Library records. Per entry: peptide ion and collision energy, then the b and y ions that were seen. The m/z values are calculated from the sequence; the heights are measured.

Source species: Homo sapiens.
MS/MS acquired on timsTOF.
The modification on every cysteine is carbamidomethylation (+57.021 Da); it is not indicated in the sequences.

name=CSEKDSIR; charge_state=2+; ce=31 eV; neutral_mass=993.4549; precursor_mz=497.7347
375.235 44 "y3"; 377.113 6 "b3"; 490.262 74 "y4"; 618.357 100 "y5"; 620.234 45 "b5"; 747.400 52 "y6"
834.432 44 "y7"

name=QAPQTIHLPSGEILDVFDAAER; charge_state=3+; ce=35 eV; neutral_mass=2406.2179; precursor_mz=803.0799
297.156 47 "b3"; 354.669 64 "y6²⁺"; 375.199 32 "y3"; 446.236 39 "y4"; 561.263 53 "y5"; 574.801 37 "y10²⁺"
630.323 31 "b12²⁺"; 639.346 26 "b6"; 686.865 62 "b13²⁺"; 708.331 100 "y6"; 711.349 18 "y13²⁺"; 743.407 51 "b14²⁺"
759.875 43 "y14²⁺"; 800.920 46 "b15²⁺"; 807.400 47 "y7"; 850.454 22 "b16²⁺"; 884.947 30 "y16²⁺"; 889.489 36 "b8"
922.427 60 "y8"; 1035.510 48 "y9"; 1104.568 39 "y20²⁺"; 1148.595 6 "y10"; 1259.638 26 "b12"; 1372.722 13 "b13"

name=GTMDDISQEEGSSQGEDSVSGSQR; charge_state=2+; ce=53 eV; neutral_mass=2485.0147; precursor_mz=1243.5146
303.178 81 "y2"; 447.231 100 "y4"; 520.171 45 "b5"; 534.263 32 "y5"; 633.255 55 "b6"; 633.331 32 "y6"
720.287 28 "b7"; 720.363 76 "y7"; 835.390 34 "y8"; 848.345 41 "b8"; 977.388 13 "b9"; 1021.454 14 "y10"
1106.431 30 "b10"; 1149.513 25 "y11"; 1236.545 33 "y12"; 1337.516 34 "b13"; 1509.641 32 "y15"; 1638.684 26 "y16"
1651.639 28 "b16"

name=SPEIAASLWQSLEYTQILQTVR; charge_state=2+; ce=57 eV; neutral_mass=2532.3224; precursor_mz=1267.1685
274.187 31 "y2"; 314.135 75 "b3"; 375.235 57 "y3"; 427.219 20 "b4"; 498.256 85 "b5"; 503.294 28 "y4"
569.293 59 "b6"; 616.378 100 "y5"; 656.325 65 "b7"; 729.462 66 "y6"; 769.409 69 "b8"; 857.520 40 "y7"
955.488 45 "b9"; 958.568 65 "y8"; 1083.547 52 "b10"; 1121.631 65 "y9"; 1170.579 31 "b11"; 1250.674 23 "y10"
1363.758 53 "y11"; 1450.790 50 "y12"; 1578.849 52 "y13"

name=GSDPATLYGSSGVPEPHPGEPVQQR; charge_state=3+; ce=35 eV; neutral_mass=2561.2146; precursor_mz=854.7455
357.140 71 "b4"; 428.178 100 "b5"; 529.225 66 "b6"; 642.309 48 "b7"; 805.373 47 "b8"; 807.405 83 "y15²⁺"
850.921 90 "y16²⁺"; 879.432 62 "y17²⁺"; 910.474 70 "y8"; 960.964 66 "y18²⁺"; 1017.506 80 "y19²⁺"; 1144.586 16 "y10"

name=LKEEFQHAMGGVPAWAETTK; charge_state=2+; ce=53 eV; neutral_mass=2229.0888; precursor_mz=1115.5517
349.208 100 "y3"; 478.251 50 "y4"; 549.288 99 "y5"; 647.340 79 "b5"; 735.367 61 "y6"; 806.404 82 "y7"
903.457 52 "y8"; 912.457 49 "b7"; 983.495 38 "b8"; 1002.525 37 "y9"; 1114.535 73 "b9"; 1116.568 96 "y11"
1171.556 52 "b10"; 1228.578 18 "b11"; 1247.609 93 "y12"

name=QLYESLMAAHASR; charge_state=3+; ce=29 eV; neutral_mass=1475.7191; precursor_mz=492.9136
262.151 35 "y2"; 306.664 51 "y6²⁺"; 333.188 41 "y3"; 372.185 49 "y7²⁺"; 470.247 96 "y4"; 536.764 29 "y10²⁺"
541.284 47 "y5"; 612.321 100 "y6"; 618.296 96 "y11²⁺"; 743.362 39 "y7"; 856.446 42 "y8"; 943.478 37 "y9"
1072.520 21 "y10"

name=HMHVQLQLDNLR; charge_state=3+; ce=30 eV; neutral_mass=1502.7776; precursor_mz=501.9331
317.150 56 "b5²⁺"; 402.246 43 "y3"; 406.166 42 "b3"; 505.234 69 "b4"; 517.273 34 "y4"; 618.346 39 "y10²⁺"
630.357 100 "y5"; 633.293 30 "b5"; 665.340 24 "b11²⁺"; 746.377 39 "b6"; 758.416 64 "y6"; 871.500 67 "y7"